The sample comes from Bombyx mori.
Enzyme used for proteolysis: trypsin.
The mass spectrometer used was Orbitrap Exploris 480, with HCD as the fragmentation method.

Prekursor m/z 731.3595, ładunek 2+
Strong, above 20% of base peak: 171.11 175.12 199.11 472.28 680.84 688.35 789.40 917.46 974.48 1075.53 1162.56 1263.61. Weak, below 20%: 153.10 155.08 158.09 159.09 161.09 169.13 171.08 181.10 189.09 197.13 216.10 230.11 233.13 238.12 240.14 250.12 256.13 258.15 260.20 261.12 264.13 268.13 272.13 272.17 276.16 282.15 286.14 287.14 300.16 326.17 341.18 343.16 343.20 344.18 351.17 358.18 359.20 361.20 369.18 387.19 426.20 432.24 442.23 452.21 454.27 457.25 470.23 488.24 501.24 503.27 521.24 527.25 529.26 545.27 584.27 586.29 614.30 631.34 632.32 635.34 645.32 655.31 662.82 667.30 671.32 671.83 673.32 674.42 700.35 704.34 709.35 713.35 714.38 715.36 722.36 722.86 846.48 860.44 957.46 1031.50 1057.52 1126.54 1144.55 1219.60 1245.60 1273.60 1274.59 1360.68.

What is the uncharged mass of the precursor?
1460.704 Da, where the mass equals 2 times (m/z − 1.00728).

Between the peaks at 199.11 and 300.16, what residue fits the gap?
gap=101.05; residue=threonine (T); residue mass=101.05

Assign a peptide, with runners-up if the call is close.
1. TPTSTGGATGQAAWR - 0.99

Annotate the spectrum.
974.48 = y10, 1162.56 = y12, 199.11 = b2, 1075.53 = y11, 171.11 = a2, 1263.61 = y13, 789.40 = y7, 917.46 = y9, 688.35 = y6, 175.12 = y1, 680.84 = y14²⁺, 369.18 = b4-H2O, 860.44 = y8, 300.16 = b3, 470.23 = b5-H2O, 387.19 = b4, 503.27 = y4, 268.13 = internal PTS-H2O, 722.86 = p-H2O²⁺ isotope, 282.15 = b3-H2O, 722.36 = p-H2O²⁺, 361.20 = y2, 432.24 = y3, 181.10 = b2-H2O, 358.18 = internal ATGQ, 171.08 = internal TS-H2O, 189.09 = internal TS, 631.34 = y5, 1245.60 = y13-H2O, 286.14 = internal PTS, 1144.55 = y12-H2O, 527.25 = b6-H2O, 161.09 = internal TS-CO, 488.24 = b5, 529.26 = y11-H2O²⁺, 673.32 = b8, 1057.52 = y11-H2O, 584.27 = b7-H2O, 287.14 = internal TGQ, 655.31 = b8-H2O, 671.83 = y14-H2O²⁺, 159.09 = Imm-W, 957.46 = y10-NH3, 158.09 = y1-NH3, 230.11 = internal GAT, 216.10 = internal TGG, 645.32 = a8

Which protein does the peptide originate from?
LIM zinc-binding domain-containing protein (A0A8R1WIM7), residues 123 to 137; the same sequence is also encoded elsewhere (other genes: 1).

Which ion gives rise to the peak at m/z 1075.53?
The peak at m/z 1075.53 comes from y11, that is, the last 11 residues (TGGATGQAAWR), charge 1+.

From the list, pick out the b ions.
b2, b3, b4, b5 and b8.